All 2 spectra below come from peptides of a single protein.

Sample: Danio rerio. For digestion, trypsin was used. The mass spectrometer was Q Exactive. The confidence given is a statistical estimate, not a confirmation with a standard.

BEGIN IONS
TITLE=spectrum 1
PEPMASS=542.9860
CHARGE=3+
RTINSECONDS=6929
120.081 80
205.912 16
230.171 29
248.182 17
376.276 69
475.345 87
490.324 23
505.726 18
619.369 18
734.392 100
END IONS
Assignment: (tmt)-FLEDLGTFVK(tmt)
Assignment confidence: very strong
Other possibilities: none
Fragment matches: imm F at 120.08, tag ion at 230.17, y1 at 376.28, y2 at 475.35, b2 at 490.32, b3 at 619.37, b4 at 734.39

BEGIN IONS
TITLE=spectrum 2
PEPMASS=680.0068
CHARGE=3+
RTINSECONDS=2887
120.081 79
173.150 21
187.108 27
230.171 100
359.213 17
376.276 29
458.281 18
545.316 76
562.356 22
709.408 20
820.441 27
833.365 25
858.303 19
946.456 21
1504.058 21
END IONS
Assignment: (tmt)-EVSFQPEGEEDWK(tmt)
Assignment confidence: very strong
Other possibilities: none
Fragment matches: imm F at 120.08, VS internal at 187.11, tag ion at 230.17, b1 at 359.21, y1 at 376.28, b2 at 458.28, b3 at 545.32, y2 at 562.36, b5 at 820.44

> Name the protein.
Complement component 1 Q subcomponent-binding protein, mitochondrial (c1qbp, F1R3F7).

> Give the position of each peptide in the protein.
EVSFQPEGEEDWK (196-208), FLEDLGTFVK (259-268).

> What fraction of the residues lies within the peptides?
The peptides include 23 of the 270 residues of the protein (9%).